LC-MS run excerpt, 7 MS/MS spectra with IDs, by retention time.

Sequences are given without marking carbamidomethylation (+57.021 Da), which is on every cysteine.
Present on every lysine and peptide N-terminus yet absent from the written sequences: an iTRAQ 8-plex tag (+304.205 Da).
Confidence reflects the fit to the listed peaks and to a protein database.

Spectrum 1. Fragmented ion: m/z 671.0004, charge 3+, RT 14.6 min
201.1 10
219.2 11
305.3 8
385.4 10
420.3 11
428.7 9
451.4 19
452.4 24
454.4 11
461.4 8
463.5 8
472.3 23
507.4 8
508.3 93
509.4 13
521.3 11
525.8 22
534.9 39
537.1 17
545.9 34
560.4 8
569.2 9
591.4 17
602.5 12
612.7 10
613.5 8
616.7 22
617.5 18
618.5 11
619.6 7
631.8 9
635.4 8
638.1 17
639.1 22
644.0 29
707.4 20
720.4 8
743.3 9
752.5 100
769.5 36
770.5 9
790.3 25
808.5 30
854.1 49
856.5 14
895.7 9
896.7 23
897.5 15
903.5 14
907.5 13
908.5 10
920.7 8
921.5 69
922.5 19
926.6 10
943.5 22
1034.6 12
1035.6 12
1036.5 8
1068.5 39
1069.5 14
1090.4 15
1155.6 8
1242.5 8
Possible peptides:
#1 SEGETIM(ox)SSNM(ox)GK (prob. 99%)
Modified residues: oxidation on M7 and oxidation on M11
Explained intensity: 65%
Order not shown by the fragments: S1-E2, G3-E4, N10-M11
Ions assigned: {"y4++": 385.4, "y1": 451.4, "b6-H2O++": 452.4, "b6++": 461.4, "y6++": 472.3, "y2": 508.3, "y2 isotope": 509.4, "b2": 521.3, "b7-H2O++": 525.8, "b7++": 534.9, "y7++": 545.9, "b3-H2O": 560.4, "y8++": 602.5, "y9-H2O++": 644.0, "b4": 707.4, "b11-H2O++": 743.3, "b11++": 752.5, "y4": 769.5, "y4 isotope": 770.5, "b5-H2O": 790.3, "b5": 808.5, "y5": 856.5, "b6-H2O": 903.5, "b6": 921.5, "b6 isotope": 922.5, "y6": 943.5, "b7": 1068.5, "b7 isotope": 1069.5, "y7": 1090.4, "b8": 1155.6, "b9": 1242.5}

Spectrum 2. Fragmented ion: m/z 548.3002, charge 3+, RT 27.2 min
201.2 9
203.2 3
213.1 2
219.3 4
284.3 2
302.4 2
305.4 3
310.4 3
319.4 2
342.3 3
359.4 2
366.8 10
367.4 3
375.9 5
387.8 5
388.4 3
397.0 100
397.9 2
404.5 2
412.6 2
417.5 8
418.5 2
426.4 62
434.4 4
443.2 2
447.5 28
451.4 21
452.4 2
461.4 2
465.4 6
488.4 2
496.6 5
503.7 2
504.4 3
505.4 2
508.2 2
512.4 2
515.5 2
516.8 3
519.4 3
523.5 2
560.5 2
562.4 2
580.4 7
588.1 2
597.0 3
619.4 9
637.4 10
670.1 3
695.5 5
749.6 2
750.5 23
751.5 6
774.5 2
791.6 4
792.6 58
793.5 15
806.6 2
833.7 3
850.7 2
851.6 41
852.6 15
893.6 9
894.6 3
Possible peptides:
#1 CATITPDEK (prob. 99%)
Modified residues: only the fixed ones
Explained intensity: 81%
Order not shown by the fragments: A2-T3
Ions assigned: {"b4-H2O++": 366.8, "b4++": 375.9, "y4++": 397.0, "b5-H2O++": 417.5, "b5++": 426.4, "y1-NH3": 434.4, "y5++": 447.5, "y1": 451.4, "y1 isotope": 452.4, "b1": 465.4, "y2": 580.4, "b8++": 597.0, "b3-H2O": 619.4, "b3": 637.4, "y3": 695.5, "b4": 750.5, "b4 isotope": 751.5, "y4-H2O": 774.5, "y4": 792.6, "y4 isotope": 793.5, "b5": 851.6, "b5 isotope": 852.6, "y5": 893.6, "y5 isotope": 894.6}

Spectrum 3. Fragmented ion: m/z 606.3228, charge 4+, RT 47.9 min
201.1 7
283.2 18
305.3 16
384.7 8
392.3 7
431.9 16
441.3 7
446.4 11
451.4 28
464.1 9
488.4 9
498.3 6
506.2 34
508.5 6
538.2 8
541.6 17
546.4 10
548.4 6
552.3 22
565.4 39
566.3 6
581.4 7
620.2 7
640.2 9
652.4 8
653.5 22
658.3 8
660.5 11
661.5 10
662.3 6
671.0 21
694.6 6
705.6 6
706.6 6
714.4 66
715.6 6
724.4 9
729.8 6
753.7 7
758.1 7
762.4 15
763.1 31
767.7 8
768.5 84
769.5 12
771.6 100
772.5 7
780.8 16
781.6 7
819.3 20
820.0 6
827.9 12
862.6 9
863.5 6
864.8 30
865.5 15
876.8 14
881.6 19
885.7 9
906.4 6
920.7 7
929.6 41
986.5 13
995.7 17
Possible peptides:
#1 SNFDLNSDLHLPAENK (prob. 99%)
Modified residues: only the fixed ones
Explained intensity: 62%
Order not shown by the fragments: D8-H10, P12-A13
Ions assigned: {"b1": 392.3, "y5++": 431.9, "y1": 451.4, "b2-H2O or y6++": 488.4, "b2": 506.2, "y2-NH3": 548.4, "y2": 565.4, "y2 isotope": 566.3, "b3": 653.5, "y9++": 671.0, "y3": 694.6, "y10-H2O++": 705.6, "y10++": 714.4, "b10++": 724.4, "b4": 768.5, "b4 isotope": 769.5, "y11++": 771.6, "y12++": 827.9, "y5": 862.6, "b13++": 864.8, "b5": 881.6, "y13++": 885.7, "b14-H2O++": 920.7, "b14++": 929.6, "b15++": 986.5, "b6": 995.7}

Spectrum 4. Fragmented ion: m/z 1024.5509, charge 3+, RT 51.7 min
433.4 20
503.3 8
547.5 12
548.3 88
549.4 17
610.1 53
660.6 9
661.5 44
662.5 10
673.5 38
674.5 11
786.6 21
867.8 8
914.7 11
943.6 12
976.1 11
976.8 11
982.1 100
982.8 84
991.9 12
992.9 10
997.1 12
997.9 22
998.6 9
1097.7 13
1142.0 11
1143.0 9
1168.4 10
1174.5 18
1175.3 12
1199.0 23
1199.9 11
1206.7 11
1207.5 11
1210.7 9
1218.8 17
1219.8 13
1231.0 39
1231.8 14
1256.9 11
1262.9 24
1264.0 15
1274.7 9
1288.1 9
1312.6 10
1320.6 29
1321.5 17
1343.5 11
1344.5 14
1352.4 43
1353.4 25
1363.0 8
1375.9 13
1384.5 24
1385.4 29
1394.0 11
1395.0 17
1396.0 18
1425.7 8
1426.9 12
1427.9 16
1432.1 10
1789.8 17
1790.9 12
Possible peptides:
#1 QDLPNAM(ox)AISEM(ox)TDKLGLQSLR (prob. 90%)
Modified residues: oxidation on M7 and oxidation on M12
Explained intensity: 40%
Order not shown by the fragments: P4-A6, A8-I9, S10-D14, G17-L18, Q19-R22
Ions assigned: {"b1": 433.4, "y4": 503.3, "b2": 548.3, "b2 isotope": 549.4, "y8++": 610.1, "b3": 661.5, "b3 isotope": 662.5, "y6": 673.5, "y6 isotope": 674.5, "y7": 786.6, "b6": 943.6, "y15-H2O++": 982.8, "y15++": 991.9, "y8": 1218.8, "y8 isotope": 1219.8, "y20++": 1262.9, "b9": 1274.7, "y21++": 1320.6}

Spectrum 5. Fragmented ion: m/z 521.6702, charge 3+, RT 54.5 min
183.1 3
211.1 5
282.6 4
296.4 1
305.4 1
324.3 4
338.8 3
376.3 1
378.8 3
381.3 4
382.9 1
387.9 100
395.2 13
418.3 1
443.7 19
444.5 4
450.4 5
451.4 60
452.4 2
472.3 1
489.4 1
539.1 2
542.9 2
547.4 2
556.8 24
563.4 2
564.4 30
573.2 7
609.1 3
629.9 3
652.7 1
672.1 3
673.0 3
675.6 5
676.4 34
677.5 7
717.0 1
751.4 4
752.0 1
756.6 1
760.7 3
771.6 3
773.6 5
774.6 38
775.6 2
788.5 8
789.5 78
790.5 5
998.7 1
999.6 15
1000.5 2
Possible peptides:
#1 LEEIPLIK (prob. 98%)
Modified residues: only the fixed ones
Explained intensity: 80%
Order not shown by the fragments: none
Ions assigned: {"y4++": 387.9, "b4++": 395.2, "b1": 418.3, "b5++": 443.7, "y1": 451.4, "y1 isotope": 452.4, "b7++": 556.8, "y2": 564.4, "b3": 676.4, "b4-H2O": 771.6, "y4": 774.6, "y4 isotope": 775.6, "b4": 789.5, "b4 isotope": 790.5, "b6": 999.6, "b6 isotope": 1000.5}

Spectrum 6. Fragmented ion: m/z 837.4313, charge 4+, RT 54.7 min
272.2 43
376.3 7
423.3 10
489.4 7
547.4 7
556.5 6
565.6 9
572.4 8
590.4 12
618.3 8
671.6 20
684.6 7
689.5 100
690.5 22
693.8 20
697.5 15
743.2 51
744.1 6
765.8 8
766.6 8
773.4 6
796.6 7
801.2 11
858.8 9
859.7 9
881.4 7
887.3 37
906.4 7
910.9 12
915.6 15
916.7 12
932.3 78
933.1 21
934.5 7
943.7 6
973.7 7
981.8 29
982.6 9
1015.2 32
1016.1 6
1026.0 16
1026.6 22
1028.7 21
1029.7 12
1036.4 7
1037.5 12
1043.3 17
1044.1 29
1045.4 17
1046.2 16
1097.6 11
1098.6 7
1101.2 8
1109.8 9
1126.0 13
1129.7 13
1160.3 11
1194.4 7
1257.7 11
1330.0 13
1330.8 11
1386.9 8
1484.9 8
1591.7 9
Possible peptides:
#1 ALTVPELTQQVFDAKNM(ox)M(ox)AACDPR (prob. 99%)
Modified residues: oxidation on M17 and oxidation on M18
Explained intensity: 57%
Order not shown by the fragments: V4-E6, A14-K15, N16-A19, C21-D22, P23-R24
Ions assigned: {"y2": 272.2, "b1": 376.3, "b2": 489.4, "y4": 547.4, "b8++": 565.6, "b3-H2O": 572.4, "b3": 590.4, "y5": 618.3, "b4-H2O": 671.6, "b4 or y6": 689.5, "y15+++": 697.5, "b11++": 743.2, "y11++": 801.2, "y12++": 858.8, "b6": 915.6, "y13++": 932.3, "y14++": 981.8, "b7": 1028.7, "b7 isotope": 1029.7, "y15++": 1045.4, "y9": 1097.6, "y9 isotope": 1098.6, "y16++": 1109.8, "b15++": 1126.0, "b8": 1129.7, "y17++": 1160.3, "b9": 1257.7, "b18++ or y20++": 1330.0, "b11": 1484.9}

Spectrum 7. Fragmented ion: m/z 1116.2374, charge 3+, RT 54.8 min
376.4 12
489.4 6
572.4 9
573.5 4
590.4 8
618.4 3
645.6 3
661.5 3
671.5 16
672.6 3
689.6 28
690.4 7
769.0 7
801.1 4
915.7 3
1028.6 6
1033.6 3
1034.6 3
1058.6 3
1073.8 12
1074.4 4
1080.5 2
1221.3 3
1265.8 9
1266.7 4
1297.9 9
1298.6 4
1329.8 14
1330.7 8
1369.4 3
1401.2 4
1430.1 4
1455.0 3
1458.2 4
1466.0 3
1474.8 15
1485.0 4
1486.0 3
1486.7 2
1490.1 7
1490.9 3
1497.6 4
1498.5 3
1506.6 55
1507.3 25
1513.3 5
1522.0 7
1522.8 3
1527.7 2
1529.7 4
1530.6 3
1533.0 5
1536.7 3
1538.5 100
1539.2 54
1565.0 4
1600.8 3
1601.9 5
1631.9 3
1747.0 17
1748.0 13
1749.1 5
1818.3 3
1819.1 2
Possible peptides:
#1 ALTVPELTQQVFDAKNM(ox)M(ox)AACDPR (prob. 99%)
Modified residues: oxidation on M17 and oxidation on M18
Explained intensity: 48%
Order not shown by the fragments: P5-E6, T8-V11, K15-A19, A20-D22, P23-R24
Ions assigned: {"b1": 376.4, "b2": 489.4, "b3-H2O": 572.4, "b3-H2O isotope": 573.5, "b3": 590.4, "y5": 618.4, "a4": 661.5, "b4-H2O or y6-H2O": 671.5, "b4": 689.6, "b4 isotope": 690.4, "y11++": 801.1, "b6": 915.7, "b7": 1028.6, "y9-NH3": 1080.5, "y20++ or b18++": 1329.8, "y22++": 1430.1, "b11": 1485.0, "b11 isotope": 1486.0, "y10": 1529.7, "y10 isotope": 1530.6, "b22++": 1538.5, "y11": 1600.8, "b12": 1631.9, "b13": 1747.0, "b13 isotope": 1748.0}

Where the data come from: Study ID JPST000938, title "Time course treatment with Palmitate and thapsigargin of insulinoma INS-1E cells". The sample originates from Rattus rattus. Recorded for this sample: material: INS-1E insulinoma cells; strain: INS-1E. Proteins were subjected to digestion with trypsin. Tandem mass spectra were obtained on LTQ Orbitrap Velos by means of CID fragmentation. Fragments were measured at unit resolution, so match them within 0.5 m/z.